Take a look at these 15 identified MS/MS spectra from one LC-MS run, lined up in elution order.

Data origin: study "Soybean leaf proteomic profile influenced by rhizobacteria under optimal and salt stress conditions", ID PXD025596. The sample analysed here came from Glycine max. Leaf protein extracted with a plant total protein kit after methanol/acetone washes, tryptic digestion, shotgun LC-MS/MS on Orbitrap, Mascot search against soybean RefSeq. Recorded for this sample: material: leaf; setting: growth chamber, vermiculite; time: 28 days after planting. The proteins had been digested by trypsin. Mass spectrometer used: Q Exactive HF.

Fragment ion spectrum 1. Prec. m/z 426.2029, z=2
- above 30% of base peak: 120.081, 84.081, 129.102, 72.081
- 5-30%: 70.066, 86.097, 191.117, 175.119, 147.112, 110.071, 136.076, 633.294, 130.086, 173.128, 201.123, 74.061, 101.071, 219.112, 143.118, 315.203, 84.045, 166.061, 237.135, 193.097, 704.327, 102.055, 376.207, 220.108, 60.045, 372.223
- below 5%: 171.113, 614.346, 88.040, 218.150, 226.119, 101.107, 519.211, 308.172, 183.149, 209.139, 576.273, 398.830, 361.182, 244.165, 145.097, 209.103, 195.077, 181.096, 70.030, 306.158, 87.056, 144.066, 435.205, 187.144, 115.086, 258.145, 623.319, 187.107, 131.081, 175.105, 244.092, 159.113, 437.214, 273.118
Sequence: FAGSQADR (prob. 0.99)
Mass error: -2.4 ppm
Precursor neutral mass: 850.391 Da
Peak annotations: {"120.081": "immonium F", "191.117": "a_2+", "175.119": "y_1+", "633.294": "y_6+", "101.071": "immonium Q", "219.112": "b_2+", "84.045": "immonium Q-NH3", "704.327": "y_7+", "60.045": "immonium S", "88.040": "immonium D", "576.273": "y_5+", "361.182": "y_3+", "273.118": "y_2-NH3+"}

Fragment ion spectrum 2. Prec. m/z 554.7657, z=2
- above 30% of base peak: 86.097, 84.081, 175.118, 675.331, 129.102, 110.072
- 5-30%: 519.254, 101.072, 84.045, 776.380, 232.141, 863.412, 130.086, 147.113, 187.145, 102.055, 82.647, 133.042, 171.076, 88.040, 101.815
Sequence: SGTSTGVSAADR (prob. 0.90)
Mass error: +1.1 ppm
Precursor neutral mass: 1107.517 Da
Peak annotations: {"175.118": "y_1+", "675.331": "y_7+", "519.254": "y_5+", "776.380": "y_8+", "863.412": "y_9+", "88.040": "immonium D"}

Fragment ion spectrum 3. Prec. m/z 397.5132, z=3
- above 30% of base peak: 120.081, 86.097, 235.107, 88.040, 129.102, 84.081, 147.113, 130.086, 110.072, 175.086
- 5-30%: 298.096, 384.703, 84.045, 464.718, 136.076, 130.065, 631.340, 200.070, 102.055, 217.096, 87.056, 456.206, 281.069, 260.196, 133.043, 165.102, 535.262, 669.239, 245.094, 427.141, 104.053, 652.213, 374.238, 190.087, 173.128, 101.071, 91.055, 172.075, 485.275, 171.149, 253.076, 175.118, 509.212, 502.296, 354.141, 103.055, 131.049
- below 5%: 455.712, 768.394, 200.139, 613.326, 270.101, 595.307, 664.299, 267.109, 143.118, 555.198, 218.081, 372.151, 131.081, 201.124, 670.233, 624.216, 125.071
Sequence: DFC[Carbamidomethyl]HEQNIK (prob. 0.99)
Mass error: -0.7 ppm
Precursor neutral mass: 1189.518 Da
Peak annotations: {"120.081": "immonium F", "86.097": "immonium L/I", "235.107": "a_2+", "88.040": "a_1+", "129.102": "y_1-H2O+", "84.081": "immonium K-NH3", "147.113": "y_1+", "130.086": "y_1-NH3+", "110.072": "immonium H", "298.096": "C[Carbamidomethyl]H internal", "384.703": "y_6++", "84.045": "immonium E-H2O", "464.718": "y_7++", "631.340": "y_5+", "102.055": "immonium E", "87.056": "immonium N", "456.206": "y_7-NH3++", "260.196": "y_2+", "133.043": "immonium C(cam)", "245.094": "b_2-H2O+", "427.141": "C[Carbamidomethyl]HE internal", "374.238": "y_3+", "101.071": "immonium Q", "485.275": "y_4-NH3+", "509.212": "HEQN internal", "502.296": "y_4+", "354.141": "EQN-H2O internal", "455.712": "y_7-H2O++", "768.394": "y_6+", "613.326": "y_5-H2O+", "270.101": "C[Carbamidomethyl]H-CO internal", "267.109": "HE internal", "555.198": "C[Carbamidomethyl]HEQ internal", "372.151": "EQN internal"}

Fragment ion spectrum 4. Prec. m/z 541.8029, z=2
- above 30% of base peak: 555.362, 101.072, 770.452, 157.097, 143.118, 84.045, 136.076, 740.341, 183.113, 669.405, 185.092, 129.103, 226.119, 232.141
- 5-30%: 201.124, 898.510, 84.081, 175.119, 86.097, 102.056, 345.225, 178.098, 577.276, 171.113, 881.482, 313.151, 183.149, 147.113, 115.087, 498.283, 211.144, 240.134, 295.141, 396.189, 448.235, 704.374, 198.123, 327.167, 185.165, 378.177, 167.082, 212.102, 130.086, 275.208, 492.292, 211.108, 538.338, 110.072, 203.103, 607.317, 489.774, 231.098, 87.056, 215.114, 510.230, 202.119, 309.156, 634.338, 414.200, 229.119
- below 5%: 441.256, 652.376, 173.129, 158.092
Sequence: SPQTNPIIGR (prob. 0.99)
Mass error: +3.0 ppm
Precursor neutral mass: 1081.591 Da
Peak annotations: {"555.362": "y_5+", "101.072": "immonium Q", "770.452": "y_7+", "157.097": "a_2+", "143.118": "IG-CO internal", "84.045": "immonium Q-NH3", "669.405": "y_6+", "185.092": "b_2+", "226.119": "PQ internal", "232.141": "y_2+", "898.510": "y_8+", "175.119": "y_1+", "86.097": "immonium L/I", "345.225": "y_3+", "171.113": "IG internal", "881.482": "y_8-NH3+", "313.151": "b_3+", "183.149": "PI-CO internal", "498.283": "y_9++", "211.144": "PI internal", "295.141": "b_3-H2O+", "396.189": "b_4-H2O+", "198.123": "PQ-CO internal", "327.167": "PQT internal", "167.082": "b_2-H2O+", "212.102": "NP internal", "538.338": "y_5-NH3+", "489.774": "y_9-NH3++", "87.056": "immonium N", "215.114": "y_2-NH3+", "510.230": "b_5-H2O+", "309.156": "PQT-H2O internal", "414.200": "b_4+", "652.376": "y_6-NH3+", "158.092": "y_1-NH3+"}

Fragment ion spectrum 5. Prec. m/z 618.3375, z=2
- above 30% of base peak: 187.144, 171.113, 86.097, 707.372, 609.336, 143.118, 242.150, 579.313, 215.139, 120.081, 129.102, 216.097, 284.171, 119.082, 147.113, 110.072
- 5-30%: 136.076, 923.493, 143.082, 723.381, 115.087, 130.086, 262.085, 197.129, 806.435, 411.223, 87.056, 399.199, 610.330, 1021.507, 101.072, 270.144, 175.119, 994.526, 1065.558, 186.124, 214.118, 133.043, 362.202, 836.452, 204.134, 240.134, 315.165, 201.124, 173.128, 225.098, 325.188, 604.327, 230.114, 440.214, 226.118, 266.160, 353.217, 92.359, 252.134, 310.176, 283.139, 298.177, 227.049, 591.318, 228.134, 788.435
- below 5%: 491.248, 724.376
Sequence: VAAASLNPIDHK (prob. 0.90)
Mass error: -5.3 ppm
Precursor neutral mass: 1234.660 Da
Peak annotations: {"171.113": "b_2+", "86.097": "immonium L/I", "707.372": "b_8-NH3+", "609.336": "y_5+", "143.118": "a_2+", "242.150": "b_3+", "129.102": "y_1-H2O+", "284.171": "y_2+", "147.113": "y_1+", "110.072": "immonium H", "923.493": "y_8+", "143.082": "AA internal", "723.381": "y_6+", "115.087": "AA-CO internal", "130.086": "y_1-NH3+", "87.056": "immonium N", "399.199": "y_3+", "994.526": "y_9+", "1065.558": "y_10+", "214.118": "AAA internal", "836.452": "y_7+", "315.165": "SLN internal", "201.124": "SL internal", "173.128": "SL-CO internal", "325.188": "LNP internal", "230.114": "AAS internal", "440.214": "NPID internal", "266.160": "y_2-H2O+", "591.318": "y_5-H2O+", "228.134": "LN internal"}

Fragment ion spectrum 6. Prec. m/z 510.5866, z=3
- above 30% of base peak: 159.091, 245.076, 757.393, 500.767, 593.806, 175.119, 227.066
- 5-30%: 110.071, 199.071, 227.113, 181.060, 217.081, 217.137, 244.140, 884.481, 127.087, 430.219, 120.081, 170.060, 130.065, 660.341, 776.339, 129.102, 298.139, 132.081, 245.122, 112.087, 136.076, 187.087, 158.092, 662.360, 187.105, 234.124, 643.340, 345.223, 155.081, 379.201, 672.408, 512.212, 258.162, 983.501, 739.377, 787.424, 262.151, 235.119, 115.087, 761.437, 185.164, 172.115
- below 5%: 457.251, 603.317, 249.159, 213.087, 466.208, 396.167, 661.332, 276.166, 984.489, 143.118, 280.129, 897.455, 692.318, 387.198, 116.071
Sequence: EDVWSRPGGGGGISR (prob. 0.99)
Mass error: -0.2 ppm
Precursor neutral mass: 1528.738 Da
Peak annotations: {"159.091": "immonium W", "245.076": "b_2+", "757.393": "y_9+", "500.767": "y_11++", "593.806": "y_12++", "175.119": "y_1+", "227.066": "b_2-H2O+", "217.081": "a_2+", "244.140": "y_2-H2O+", "127.087": "PG-CO internal", "430.219": "WSR internal", "660.341": "y_8+", "245.122": "y_2-NH3+", "112.087": "immonium R-NH3", "158.092": "y_1-NH3+", "643.340": "y_13++", "155.081": "PG internal", "379.201": "y_9++", "512.212": "b_4-H2O+", "983.501": "y_11-NH3+", "739.377": "y_9-H2O+", "262.151": "y_2+", "457.251": "y_10++", "603.317": "y_7+"}

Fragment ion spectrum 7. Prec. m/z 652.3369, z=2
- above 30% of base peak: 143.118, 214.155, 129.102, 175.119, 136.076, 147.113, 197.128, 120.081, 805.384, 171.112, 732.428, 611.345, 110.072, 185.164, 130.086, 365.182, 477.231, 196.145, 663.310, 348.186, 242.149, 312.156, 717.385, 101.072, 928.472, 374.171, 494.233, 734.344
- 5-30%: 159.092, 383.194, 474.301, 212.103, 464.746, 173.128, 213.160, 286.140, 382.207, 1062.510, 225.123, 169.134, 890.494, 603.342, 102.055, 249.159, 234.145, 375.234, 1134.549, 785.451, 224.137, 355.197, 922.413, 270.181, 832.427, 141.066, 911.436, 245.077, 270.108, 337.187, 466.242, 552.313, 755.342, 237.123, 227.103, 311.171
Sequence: QLSAVAAWENSK (prob. 0.99)
Mass error: +1.9 ppm
Precursor neutral mass: 1302.659 Da
Peak annotations: {"214.155": "a_2+", "129.102": "y_1-H2O+", "147.113": "y_1+", "805.384": "y_7+", "130.086": "y_1-NH3+", "477.231": "y_4+", "663.310": "y_5+", "348.186": "y_3+", "242.149": "b_2+", "312.156": "b_3-NH3+", "101.072": "a_1+", "734.344": "y_6+", "159.092": "immonium W", "383.194": "b_4-NH3+", "382.207": "b_4-H2O+", "1062.510": "y_10+", "225.123": "b_2-NH3+", "102.055": "immonium E", "234.145": "y_2+", "224.137": "b_2-H2O+", "552.313": "b_6-H2O+", "311.171": "b_3-H2O+"}

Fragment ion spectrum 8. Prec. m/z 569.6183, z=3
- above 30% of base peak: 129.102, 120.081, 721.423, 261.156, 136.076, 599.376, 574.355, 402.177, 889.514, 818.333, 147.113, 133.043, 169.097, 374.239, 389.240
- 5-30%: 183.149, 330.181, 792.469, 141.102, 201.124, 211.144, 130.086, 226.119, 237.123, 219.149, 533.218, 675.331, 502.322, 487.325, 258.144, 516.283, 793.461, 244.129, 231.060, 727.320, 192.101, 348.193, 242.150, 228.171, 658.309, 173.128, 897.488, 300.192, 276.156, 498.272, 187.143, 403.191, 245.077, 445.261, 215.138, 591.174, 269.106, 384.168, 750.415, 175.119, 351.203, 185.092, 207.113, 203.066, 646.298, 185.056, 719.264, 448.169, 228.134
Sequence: VKDEEGC[Carbamidomethyl]PAFSLINK (prob. 0.99)
Mass error: -0.8 ppm
Precursor neutral mass: 1705.833 Da
Peak annotations: {"129.102": "y_1-H2O+", "120.081": "immonium F", "721.423": "y_6+", "261.156": "y_2+", "574.355": "y_5+", "889.514": "y_8+", "818.333": "b_7+", "147.113": "y_1+", "133.043": "immonium C(cam)", "374.239": "y_3+", "330.181": "FSL-H2O internal", "792.469": "y_7+", "211.144": "b_2-NH3+", "130.086": "y_1-NH3+", "487.325": "y_4+", "516.283": "PAFSL internal", "244.129": "y_2-NH3+", "348.193": "FSL internal", "228.171": "b_2+", "658.309": "b_6+", "445.261": "y_8++"}

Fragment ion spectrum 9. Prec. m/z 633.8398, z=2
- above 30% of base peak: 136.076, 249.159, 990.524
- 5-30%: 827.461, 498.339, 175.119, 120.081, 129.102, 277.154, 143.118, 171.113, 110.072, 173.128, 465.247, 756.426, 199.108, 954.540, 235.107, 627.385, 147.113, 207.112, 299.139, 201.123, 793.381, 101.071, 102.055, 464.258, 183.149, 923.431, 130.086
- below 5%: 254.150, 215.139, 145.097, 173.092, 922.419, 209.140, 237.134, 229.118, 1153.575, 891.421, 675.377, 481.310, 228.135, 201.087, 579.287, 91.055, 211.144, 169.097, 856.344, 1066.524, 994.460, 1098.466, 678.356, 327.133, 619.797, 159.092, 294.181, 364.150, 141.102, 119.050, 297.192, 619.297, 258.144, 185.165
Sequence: LYYAEEPLLR (prob. 0.99)
Mass error: -0.4 ppm
Precursor neutral mass: 1265.665 Da
Peak annotations: {"136.076": "immonium Y", "249.159": "a_2+", "990.524": "y_8+", "827.461": "y_7+", "498.339": "y_4+", "175.119": "y_1+", "277.154": "b_2+", "756.426": "y_6+", "235.107": "YA internal", "627.385": "y_5+", "207.112": "YA-CO internal", "299.139": "YY-CO internal", "102.055": "immonium E", "183.149": "PL-CO internal", "173.092": "AE-CO internal", "481.310": "y_4-NH3+", "201.087": "AE internal", "211.144": "PL internal", "327.133": "YY internal", "364.150": "YAE internal"}

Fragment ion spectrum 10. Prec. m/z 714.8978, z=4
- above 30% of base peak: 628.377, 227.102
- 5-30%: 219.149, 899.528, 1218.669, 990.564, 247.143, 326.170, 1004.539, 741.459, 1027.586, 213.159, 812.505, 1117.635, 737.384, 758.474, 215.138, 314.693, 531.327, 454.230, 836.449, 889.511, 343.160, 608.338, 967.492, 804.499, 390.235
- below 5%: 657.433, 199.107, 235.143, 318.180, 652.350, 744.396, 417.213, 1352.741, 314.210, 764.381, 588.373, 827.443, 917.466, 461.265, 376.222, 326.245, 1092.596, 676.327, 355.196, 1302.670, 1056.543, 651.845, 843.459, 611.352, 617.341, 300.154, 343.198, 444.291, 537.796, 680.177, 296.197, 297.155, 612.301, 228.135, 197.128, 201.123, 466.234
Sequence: VFAGGKPVSFTAASLAPEVQSAIPSGLVR (prob. 0.90)
Mass error: +2.6 ppm
Precursor neutral mass: 2855.562 Da
Peak annotations: {"628.377": "y_6+", "227.102": "PE internal", "219.149": "a_2+", "899.528": "y_9+", "247.143": "b_2+", "326.170": "PEV internal", "741.459": "y_7+", "1027.586": "y_10+", "213.159": "LV internal", "812.505": "y_8+", "314.693": "y_6++", "531.327": "y_5+", "454.230": "PEVQ internal", "199.107": "PE-CO internal", "318.180": "b_3+", "652.350": "b_14-H2O++ 13C", "744.396": "b_16-NH3++", "1352.741": "y_13+", "355.196": "IPSG internal", "1302.670": "b_14-H2O+", "651.845": "b_14-H2O++", "611.352": "y_6-NH3+", "343.198": "AASL internal", "444.291": "y_4+", "612.301": "PEVQSA internal", "228.135": "VQ internal", "197.128": "PV internal", "201.123": "SL internal"}

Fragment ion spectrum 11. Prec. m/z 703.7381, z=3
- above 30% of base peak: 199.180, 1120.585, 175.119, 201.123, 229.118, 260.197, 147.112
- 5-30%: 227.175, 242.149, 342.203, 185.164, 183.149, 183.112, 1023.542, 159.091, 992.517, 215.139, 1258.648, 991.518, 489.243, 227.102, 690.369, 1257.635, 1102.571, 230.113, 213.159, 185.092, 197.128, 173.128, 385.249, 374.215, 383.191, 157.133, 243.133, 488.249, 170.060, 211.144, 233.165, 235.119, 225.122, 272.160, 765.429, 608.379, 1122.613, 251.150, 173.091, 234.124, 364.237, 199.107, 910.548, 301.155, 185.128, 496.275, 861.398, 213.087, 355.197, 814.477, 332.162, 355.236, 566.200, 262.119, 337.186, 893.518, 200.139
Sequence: LIQTAVLLHPSFVSLDDIK (prob. 0.90)
Mass error: +2.1 ppm
Precursor neutral mass: 2108.192 Da
Peak annotations: {"199.180": "a_2+", "1120.585": "y_10+", "260.197": "y_2+", "147.112": "y_1+", "227.175": "b_2+", "1023.542": "y_9+", "1258.648": "y_11+ 13C", "690.369": "y_6+", "1257.635": "y_11+", "1102.571": "y_10-H2O+", "272.160": "TAV internal", "608.379": "b_6-H2O+", "364.237": "LLH internal", "332.162": "PSF internal", "355.236": "b_3+"}

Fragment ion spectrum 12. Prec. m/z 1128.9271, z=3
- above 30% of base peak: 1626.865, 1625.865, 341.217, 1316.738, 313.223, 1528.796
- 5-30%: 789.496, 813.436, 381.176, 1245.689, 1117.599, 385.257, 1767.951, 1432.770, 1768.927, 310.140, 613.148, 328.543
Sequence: IGGLIGYDNTLWAGSVAAPPDAPLMDYIKPLR (prob. 0.90)
Mass error: +0.2 ppm
Precursor neutral mass: 3383.759 Da
Peak annotations: {"1626.865": "y_14+ 13C", "1625.865": "y_14+", "341.217": "b_4+", "1316.738": "y_11+", "313.223": "a_4+", "1528.796": "y_13+", "789.496": "y_6+", "813.436": "y_14++", "381.176": "APPD internal", "1245.689": "y_10+", "1117.599": "b_11+", "385.257": "y_3+", "1767.951": "y_16+", "310.140": "PPD internal"}

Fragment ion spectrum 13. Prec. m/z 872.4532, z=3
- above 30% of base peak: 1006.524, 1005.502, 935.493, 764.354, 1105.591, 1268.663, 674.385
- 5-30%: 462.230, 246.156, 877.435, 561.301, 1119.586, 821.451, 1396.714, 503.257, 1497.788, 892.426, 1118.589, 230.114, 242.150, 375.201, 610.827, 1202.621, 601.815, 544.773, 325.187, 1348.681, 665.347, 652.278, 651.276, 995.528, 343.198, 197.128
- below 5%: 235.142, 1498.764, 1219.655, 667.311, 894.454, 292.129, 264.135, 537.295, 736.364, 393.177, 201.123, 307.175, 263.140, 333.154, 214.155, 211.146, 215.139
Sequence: IPHTEDAIQITQYVANFLVSEAR (prob. 0.99)
Mass error: -0.5 ppm
Precursor neutral mass: 2614.338 Da
Peak annotations: {"1006.524": "y_9+", "1005.502": "b_9+", "935.493": "y_8+", "764.354": "b_7+", "1105.591": "y_10+", "1268.663": "y_11+", "674.385": "y_6+", "462.230": "y_4+", "246.156": "y_2+", "877.435": "b_8+", "561.301": "y_5+", "1119.586": "b_10+ 13C", "821.451": "y_7+", "1396.714": "y_12+", "503.257": "b_9++", "1497.788": "y_13+", "1118.589": "b_10+", "230.114": "TQ internal", "242.150": "IQ internal", "375.201": "y_3+", "1202.621": "b_11-NH3+", "601.815": "b_11-NH3++", "325.187": "QIT-H2O internal", "665.347": "b_12-H2O++", "651.276": "PHTEDA internal", "343.198": "QIT internal", "197.128": "IT-H2O internal", "235.142": "YV-CO internal", "1219.655": "b_11+", "292.129": "QY internal", "264.135": "QY-CO internal", "736.364": "a_7+", "393.177": "TQY internal", "263.140": "YV internal", "333.154": "ANF internal", "214.155": "IQ-CO internal", "211.146": "b_2+", "215.139": "IT internal"}

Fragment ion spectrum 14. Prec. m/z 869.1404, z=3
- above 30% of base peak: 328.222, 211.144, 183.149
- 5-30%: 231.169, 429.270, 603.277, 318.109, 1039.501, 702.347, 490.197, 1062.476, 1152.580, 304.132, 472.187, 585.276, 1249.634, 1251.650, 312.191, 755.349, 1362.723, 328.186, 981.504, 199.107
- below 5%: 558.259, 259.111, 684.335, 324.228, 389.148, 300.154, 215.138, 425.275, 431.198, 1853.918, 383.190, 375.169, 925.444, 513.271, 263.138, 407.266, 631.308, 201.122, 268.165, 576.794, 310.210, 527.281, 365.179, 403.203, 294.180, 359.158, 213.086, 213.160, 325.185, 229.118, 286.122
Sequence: TAMADLVLGNLDAHFLGNPLLTPLV (prob. 0.90)
Mass error: +0.3 ppm
Precursor neutral mass: 2604.399 Da
Peak annotations: {"328.222": "y_3+", "231.169": "y_2+", "429.270": "y_4+", "603.277": "b_6+", "318.109": "MAD internal", "702.347": "b_7+", "490.197": "b_5+", "304.132": "b_3+", "472.187": "b_5-H2O+", "312.191": "LTP internal", "328.186": "DLV internal", "684.335": "b_7-H2O+", "324.228": "PLL internal", "389.148": "AMAD internal", "300.154": "ADL internal", "425.275": "PLLT internal", "431.198": "MADL internal", "1853.918": "b_18+", "375.169": "b_4+", "310.210": "y_3-H2O+", "294.180": "LTP-H2O internal", "213.160": "y_2-H2O+", "325.185": "NPL internal", "286.122": "b_3-H2O+"}

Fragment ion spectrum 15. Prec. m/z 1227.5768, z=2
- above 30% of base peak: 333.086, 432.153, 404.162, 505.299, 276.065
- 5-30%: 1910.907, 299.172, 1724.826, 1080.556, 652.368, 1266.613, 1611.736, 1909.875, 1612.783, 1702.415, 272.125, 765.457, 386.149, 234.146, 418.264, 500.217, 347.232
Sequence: C[Carbamidomethyl]DGVIGQLTEDWGEELFSALSK (prob. 0.99)
Mass error: -1.2 ppm
Precursor neutral mass: 2453.139 Da
Peak annotations: {"333.086": "b_3+", "432.153": "b_4+", "404.162": "a_4+", "505.299": "y_5+", "276.065": "b_2+", "299.172": "IGQ internal", "1724.826": "y_15+", "1080.556": "y_10+", "652.368": "y_6+", "1266.613": "y_11+", "1611.736": "y_14+", "272.125": "DGV internal", "765.457": "y_7+", "234.146": "y_2+", "418.264": "y_4+", "347.232": "y_3+"}